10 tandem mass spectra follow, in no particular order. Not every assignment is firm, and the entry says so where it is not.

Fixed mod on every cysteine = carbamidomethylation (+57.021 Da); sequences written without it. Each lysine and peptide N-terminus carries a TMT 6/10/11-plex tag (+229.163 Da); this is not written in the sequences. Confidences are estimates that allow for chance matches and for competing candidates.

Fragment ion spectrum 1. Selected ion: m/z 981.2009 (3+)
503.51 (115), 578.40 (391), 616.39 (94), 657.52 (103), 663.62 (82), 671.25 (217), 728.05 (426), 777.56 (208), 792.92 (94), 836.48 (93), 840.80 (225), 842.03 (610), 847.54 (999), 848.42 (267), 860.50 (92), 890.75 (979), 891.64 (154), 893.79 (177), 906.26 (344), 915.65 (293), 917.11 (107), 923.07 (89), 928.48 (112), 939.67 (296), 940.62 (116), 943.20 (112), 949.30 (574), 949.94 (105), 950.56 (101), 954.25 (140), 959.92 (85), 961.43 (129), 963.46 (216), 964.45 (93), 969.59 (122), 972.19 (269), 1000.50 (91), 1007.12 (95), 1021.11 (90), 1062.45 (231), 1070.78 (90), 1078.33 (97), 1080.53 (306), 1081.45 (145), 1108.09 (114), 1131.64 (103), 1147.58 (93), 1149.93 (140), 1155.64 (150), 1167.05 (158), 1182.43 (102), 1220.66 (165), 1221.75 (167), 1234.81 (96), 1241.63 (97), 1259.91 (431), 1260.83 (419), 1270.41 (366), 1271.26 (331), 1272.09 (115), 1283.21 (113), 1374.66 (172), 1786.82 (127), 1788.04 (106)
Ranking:
#1 IKNPEDGELIDQSEEGLIATGVR - almost certain, 99%
Molecular formula: C121[13C]8H215N31[15N]2O44
Precursor error: -0.0 ppm
Peak annotations: 503.51 y5, 578.40 b6++, 616.39 y6, 728.05 b9++, 842.03 b11++, 893.79 b4-H2O or y17++, 906.26 b12++, 915.65 y9, 949.30 b13++, 1131.64 y11, 1155.64 b6, 1259.91 y12, 1260.83 y12 isotope, 1374.66 y13, 1786.82 y17

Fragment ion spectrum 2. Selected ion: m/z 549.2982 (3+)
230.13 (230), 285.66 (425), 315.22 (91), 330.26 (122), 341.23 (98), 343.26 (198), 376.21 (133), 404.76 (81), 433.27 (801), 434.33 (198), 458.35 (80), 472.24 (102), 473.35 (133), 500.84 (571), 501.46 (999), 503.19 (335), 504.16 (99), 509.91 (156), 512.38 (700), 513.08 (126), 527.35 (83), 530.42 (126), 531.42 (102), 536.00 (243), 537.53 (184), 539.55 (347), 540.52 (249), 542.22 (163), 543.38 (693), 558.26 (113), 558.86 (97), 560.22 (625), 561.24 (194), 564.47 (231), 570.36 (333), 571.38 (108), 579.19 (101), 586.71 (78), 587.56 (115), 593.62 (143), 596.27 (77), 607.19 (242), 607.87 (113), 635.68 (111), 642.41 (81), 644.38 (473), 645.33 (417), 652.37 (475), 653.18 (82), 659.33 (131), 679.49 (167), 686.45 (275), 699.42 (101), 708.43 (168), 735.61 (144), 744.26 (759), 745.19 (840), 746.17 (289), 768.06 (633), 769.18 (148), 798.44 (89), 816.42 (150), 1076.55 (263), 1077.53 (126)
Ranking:
#1 LPMASSMEHGK - almost certain, 99%
Molecular formula: C65[13C]8H122N16[15N]2O20S2
Precursor error: -0.3 ppm
Peak annotations: 285.66 y3++, 315.22 a1, 343.26 b1, 376.21 y1, 433.27 y2, 434.33 y2 isotope, 503.19 y7++, 570.36 y3, 607.19 b9++, 635.68 b10++, 642.41 b4, 652.37 y10++, 699.42 y4, 816.42 b6, 1076.55 b8, 1077.53 b8 isotope

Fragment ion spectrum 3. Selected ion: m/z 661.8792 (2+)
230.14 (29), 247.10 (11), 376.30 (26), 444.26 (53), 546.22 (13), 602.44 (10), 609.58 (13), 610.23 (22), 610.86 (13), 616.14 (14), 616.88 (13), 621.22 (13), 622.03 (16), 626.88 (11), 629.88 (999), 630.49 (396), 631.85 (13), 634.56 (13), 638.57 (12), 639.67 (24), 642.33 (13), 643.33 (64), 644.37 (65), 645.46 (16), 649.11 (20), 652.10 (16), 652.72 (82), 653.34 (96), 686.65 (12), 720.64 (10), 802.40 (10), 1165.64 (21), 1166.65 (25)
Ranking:
#1 GNQTM[Oxidation]AVK - more likely than not, 70%
#2 another sequence or form - less likely, 30%
Peak annotations: 376.30 y1, 630.49 b4, 652.72 p-H2O++

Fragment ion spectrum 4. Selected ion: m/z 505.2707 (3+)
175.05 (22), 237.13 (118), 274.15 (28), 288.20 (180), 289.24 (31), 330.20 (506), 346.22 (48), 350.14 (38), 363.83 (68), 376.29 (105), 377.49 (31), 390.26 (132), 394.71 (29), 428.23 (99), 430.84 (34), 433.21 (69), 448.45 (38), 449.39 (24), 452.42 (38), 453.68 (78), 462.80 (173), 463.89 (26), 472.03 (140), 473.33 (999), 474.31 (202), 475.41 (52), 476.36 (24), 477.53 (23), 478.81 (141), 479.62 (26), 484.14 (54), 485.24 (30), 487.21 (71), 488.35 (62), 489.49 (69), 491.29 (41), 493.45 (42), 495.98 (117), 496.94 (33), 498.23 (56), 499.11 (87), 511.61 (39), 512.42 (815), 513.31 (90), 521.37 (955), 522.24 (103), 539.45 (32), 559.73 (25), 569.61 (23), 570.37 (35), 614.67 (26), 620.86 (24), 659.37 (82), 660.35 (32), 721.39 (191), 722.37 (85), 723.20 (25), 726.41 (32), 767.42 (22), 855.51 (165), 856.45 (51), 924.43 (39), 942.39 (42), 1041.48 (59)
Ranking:
#1 GEYDM[Oxidation]TVPK - highly likely, 90%
Molecular formula: C61[13C]8H110N12[15N]2O21S
Precursor error: +0.2 ppm
Peak annotations: 237.13 y2++, 376.29 y1, 377.49 y1 isotope, 462.80 b6-H2O++, 472.03 b6++, 473.33 y2, 474.31 y2 isotope, 512.42 b7-H2O++, 521.37 b7++, 924.43 b6-H2O, 942.39 b6, 1041.48 b7

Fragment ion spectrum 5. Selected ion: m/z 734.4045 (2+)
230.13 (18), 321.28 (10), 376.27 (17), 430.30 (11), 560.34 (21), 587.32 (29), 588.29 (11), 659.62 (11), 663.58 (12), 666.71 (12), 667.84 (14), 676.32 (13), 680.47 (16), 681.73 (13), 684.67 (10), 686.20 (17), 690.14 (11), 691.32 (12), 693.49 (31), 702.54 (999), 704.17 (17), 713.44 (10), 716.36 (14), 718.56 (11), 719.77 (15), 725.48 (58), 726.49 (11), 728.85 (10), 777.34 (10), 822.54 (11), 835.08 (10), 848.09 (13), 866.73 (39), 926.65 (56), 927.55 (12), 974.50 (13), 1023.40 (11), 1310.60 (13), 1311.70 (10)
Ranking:
#1 TVNM[Oxidation]TWNK - more likely than not, 80%
#2 RSMSTEGNK - less likely, 10%
The fragments do not clearly separate these candidates.
Peak annotations for the leading candidate: 560.34 y7-H2O++, 725.48 p-H2O++

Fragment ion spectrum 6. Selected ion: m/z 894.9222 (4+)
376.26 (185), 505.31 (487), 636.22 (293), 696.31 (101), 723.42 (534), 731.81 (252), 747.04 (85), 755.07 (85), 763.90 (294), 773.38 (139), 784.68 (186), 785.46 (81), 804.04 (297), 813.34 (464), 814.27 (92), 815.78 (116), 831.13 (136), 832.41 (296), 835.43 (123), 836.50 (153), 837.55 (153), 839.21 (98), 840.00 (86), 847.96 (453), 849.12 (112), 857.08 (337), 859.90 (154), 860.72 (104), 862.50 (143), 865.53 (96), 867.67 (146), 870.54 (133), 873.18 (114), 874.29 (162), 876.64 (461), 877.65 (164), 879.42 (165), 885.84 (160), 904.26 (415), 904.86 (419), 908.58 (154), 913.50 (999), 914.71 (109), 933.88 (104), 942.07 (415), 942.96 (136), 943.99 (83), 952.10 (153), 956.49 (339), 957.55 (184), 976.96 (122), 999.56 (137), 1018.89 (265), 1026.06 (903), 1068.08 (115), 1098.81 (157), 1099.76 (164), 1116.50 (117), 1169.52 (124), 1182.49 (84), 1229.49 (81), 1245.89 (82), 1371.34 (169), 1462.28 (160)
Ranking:
#1 NSM[Oxidation]HVDM[Oxidation]ADEAYSIGPAPSQQSYLSMEK - almost certain, 99%
Molecular formula: C146[13C]8H240N36[15N]2O53S3
Precursor error: -0.8 ppm
Peak annotations: 376.26 y1, 505.31 y2, 636.22 y3, 696.31 b10++, 723.42 y4, 731.81 b11++, 763.90 y11++, 813.34 b12++, 836.50 y5, 857.08 b13++, 876.64 y14++, 913.50 b14++, 942.07 b15++, 976.96 y16++, 999.56 y6, 1026.06 b17++, 1182.49 b20++, 1371.34 b23++

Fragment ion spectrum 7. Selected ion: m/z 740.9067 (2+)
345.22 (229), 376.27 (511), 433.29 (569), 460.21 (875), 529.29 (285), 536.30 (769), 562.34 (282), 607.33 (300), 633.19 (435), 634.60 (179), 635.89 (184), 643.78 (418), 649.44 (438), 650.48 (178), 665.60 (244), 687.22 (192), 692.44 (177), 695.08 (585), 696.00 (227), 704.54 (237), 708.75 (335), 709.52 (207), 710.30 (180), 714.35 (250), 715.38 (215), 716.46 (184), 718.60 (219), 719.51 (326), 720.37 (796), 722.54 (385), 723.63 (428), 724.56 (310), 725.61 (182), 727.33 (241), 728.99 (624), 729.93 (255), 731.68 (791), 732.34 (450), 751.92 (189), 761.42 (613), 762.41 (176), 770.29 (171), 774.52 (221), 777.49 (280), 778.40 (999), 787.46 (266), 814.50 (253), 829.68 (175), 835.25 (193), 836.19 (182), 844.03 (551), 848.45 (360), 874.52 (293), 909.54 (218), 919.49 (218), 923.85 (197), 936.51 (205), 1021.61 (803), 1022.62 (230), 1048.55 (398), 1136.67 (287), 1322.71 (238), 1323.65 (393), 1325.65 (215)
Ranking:
#1 DDFLGAAEGK - almost certain, 99%
Molecular formula: C60[13C]8H107N13[15N]2O21
Precursor error: +0.9 ppm
Peak annotations: 345.22 b1, 376.27 y1, 433.29 y2, 460.21 b2, 562.34 y3, 607.33 b3, 692.44 a4, 704.54 y5, 720.37 b4, 731.68 p-H2O++, 761.42 y6, 762.41 y6 isotope, 777.49 b5, 848.45 b6, 874.52 y7, 919.49 b7, 1021.61 y8, 1022.62 y8 isotope, 1048.55 b8, 1136.67 y9

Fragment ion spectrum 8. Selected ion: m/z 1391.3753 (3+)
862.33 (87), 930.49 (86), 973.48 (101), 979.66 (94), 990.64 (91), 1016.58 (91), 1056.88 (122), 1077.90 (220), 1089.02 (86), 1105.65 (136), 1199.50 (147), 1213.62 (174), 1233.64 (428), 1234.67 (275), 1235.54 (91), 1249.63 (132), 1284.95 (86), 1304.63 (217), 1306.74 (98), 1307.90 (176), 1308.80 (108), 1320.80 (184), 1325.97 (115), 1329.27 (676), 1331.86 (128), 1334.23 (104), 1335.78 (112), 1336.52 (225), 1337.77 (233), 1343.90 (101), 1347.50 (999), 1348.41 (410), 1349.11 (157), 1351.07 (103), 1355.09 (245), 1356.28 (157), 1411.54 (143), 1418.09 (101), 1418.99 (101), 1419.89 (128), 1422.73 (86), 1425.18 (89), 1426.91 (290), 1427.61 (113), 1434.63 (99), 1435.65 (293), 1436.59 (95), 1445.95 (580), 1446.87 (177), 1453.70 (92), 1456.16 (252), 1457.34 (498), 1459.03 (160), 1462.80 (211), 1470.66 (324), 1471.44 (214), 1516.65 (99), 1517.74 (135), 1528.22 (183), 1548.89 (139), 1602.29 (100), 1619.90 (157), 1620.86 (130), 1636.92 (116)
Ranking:
#1 NFTQGLVEDAPDGSDASQLLHQAEVAQQEFLEVK - highly likely, 90%
Molecular formula: C177[13C]8H289N45[15N]2O62
Precursor error: -1.8 ppm
Peak annotations: 1199.50 y19++, 1233.64 b9, 1234.67 b9 isotope, 1249.63 y8, 1304.63 b10, 1320.80 y9, 1419.89 y10, 1426.91 b25++, 1470.66 y25++, 1516.65 b12, 1548.89 y11, 1619.90 y12, 1620.86 y12 isotope

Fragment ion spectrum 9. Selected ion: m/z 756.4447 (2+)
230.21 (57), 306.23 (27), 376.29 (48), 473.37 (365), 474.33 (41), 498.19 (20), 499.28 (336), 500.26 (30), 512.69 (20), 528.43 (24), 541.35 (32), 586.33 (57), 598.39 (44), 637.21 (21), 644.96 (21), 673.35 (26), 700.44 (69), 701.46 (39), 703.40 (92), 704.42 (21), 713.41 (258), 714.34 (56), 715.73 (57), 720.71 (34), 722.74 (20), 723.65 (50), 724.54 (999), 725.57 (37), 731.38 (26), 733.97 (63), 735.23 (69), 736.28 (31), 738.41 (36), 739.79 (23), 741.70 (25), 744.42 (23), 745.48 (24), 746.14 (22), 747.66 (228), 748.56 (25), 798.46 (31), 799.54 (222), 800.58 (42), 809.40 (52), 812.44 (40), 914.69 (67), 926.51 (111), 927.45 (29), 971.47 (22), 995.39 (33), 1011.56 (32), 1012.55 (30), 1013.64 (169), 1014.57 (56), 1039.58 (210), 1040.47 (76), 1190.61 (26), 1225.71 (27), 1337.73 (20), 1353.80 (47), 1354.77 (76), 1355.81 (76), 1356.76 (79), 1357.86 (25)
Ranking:
#1 AQAAEEPLPK - highly likely, 95%
Molecular formula: C62[13C]8H116N14[15N]2O20
Precursor error: -0.8 ppm
Peak annotations: 376.29 y1, 473.37 y2, 474.33 y2 isotope, 586.33 y3, 700.44 b5, 701.46 b5 isotope, 747.66 p-H2O++, 926.51 b7, 927.45 b7 isotope, 1011.56 a8, 1039.58 b8, 1040.47 b8 isotope

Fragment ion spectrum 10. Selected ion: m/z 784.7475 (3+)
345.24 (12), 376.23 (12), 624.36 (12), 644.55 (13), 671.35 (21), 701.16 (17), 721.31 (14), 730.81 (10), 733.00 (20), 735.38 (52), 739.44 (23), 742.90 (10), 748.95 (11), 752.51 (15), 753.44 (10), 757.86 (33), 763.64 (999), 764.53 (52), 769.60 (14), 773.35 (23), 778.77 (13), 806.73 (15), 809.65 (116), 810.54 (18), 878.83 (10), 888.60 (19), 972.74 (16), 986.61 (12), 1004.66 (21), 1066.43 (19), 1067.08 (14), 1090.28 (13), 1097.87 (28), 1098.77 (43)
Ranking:
#1 DM[Oxidation]QDNKEETPLFLAAR - highly likely, 90%
Molecular formula: C96[13C]8H168N24[15N]2O33S
Precursor error: +0.4 ppm
Peak annotations: 733.00 b8++, 735.38 b4, 809.65 y12++, 1004.66 y15++

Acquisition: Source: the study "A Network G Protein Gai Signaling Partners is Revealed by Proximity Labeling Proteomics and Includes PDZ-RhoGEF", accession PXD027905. Taxonomy: Homo sapiens. Digested with trypsin. Spectra were recorded on Orbitrap Fusion using CID fragmentation. Fragment m/z values are accurate only to about 0.5.